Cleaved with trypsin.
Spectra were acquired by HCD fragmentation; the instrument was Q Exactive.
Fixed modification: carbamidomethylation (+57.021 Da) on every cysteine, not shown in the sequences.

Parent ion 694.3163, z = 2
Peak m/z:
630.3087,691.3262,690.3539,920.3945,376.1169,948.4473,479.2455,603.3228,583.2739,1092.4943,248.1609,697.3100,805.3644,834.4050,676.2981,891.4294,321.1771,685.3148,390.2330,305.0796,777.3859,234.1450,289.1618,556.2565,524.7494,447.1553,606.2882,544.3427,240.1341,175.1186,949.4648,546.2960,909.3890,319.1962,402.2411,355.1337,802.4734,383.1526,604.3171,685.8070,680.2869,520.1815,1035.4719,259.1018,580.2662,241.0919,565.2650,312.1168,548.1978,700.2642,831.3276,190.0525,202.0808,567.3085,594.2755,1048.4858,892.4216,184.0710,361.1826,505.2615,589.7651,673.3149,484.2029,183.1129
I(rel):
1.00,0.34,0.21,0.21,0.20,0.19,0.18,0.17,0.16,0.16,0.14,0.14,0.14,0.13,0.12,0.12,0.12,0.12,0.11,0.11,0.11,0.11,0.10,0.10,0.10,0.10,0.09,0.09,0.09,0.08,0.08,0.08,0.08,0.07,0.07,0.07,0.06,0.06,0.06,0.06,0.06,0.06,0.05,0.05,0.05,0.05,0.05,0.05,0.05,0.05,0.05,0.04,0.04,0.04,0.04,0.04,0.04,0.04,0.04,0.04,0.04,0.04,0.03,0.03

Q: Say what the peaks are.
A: 234.1450 (y2+ +SK); 321.1771 (y3+ +S); 479.2455 (y5+ +GT); 594.2755 (y6+ +D); 691.3262 (y7+ +P); 805.3644 (y8+ +N); 920.3945 (y9+ +D); 1048.4858 (y10+ +K); 524.7494 (y10++); 583.2739 (b5+); 697.3100 (b6+ +N); 909.3890 (b8+ +PD); 673.3149 (y7-H2O+); 580.2662 (y11-H2O++); 565.2650 (b5-H2O+); 680.2869 (b6-NH3+); 183.1129 (a2+); 685.3148 (parent-H2O++); 685.8070 (parent-NH3++)

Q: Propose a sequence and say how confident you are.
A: (-17.03)-QVEKDNPDGTSSK
Confidence: good

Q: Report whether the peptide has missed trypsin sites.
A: Yes; the enzyme missed 1, after K4.

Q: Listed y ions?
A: y2, y3, y5, y6, y7, y8, y9 and y10.